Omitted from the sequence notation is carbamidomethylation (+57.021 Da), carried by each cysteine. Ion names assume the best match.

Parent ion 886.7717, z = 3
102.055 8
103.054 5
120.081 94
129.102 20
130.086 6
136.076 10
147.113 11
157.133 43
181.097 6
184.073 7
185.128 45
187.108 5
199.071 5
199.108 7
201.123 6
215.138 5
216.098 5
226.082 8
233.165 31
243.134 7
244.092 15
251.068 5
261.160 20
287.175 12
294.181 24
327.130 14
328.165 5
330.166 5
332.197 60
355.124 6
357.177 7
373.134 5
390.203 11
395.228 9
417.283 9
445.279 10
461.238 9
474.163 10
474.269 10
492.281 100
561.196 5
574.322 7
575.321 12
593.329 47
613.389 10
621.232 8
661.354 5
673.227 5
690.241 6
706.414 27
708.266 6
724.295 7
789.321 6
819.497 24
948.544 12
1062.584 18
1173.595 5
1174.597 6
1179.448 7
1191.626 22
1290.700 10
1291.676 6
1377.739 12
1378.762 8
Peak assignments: y1 147.113; y2 294.181; y3 395.228; y4 492.281; y5 593.329; y6 706.414; y7 819.497; y8 948.544; y9 1062.584; y10 1191.626; y11 1290.700; b2 185.128; b3 332.197; b4 445.279; b5 574.322; b6 661.354; y1-H2O 129.102; y1-NH3 130.086; y4-H2O 474.269; y5-H2O 575.321; y10-NH3 1174.597; a2 157.133; a4 417.283; TP-H2O internal 181.097; SV internal 187.108; TP internal 199.108; LT internal 215.138; EN-CO internal 216.098; EN-H2O internal 226.082; IF-CO internal 233.165; IE internal 243.134; EN internal 244.092; IF internal 261.160; PDN internal 327.130; IES internal 330.166; ENE-H2O internal 355.124; NEL internal 357.177; ENE internal 373.134; FIE internal 390.203; PDNM(ox) internal 474.163; PDNM(ox)F internal 621.232; PDNM(ox)FS internal 708.266; imm. E 102.055; imm. F 120.081
Peptide call: AIFIESPDNM(ox)FSVENELLTPTFK
Confidence in the match: very strong, 99%
Not ruled out: nothing close
PTMs: oxidation on M10 | Elemental formula: C121H184N26O39S | Error: -0.1 ppm | Matched intensity: 85% | Taxon: Chlorella vulgaris | Residues the ladder does not order: A1-I2, P7-S12

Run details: The specimen is from Chlorella vulgaris. The protease here was trypsin. For these measurements the instrument was Q Exactive and fragmentation was done by HCD.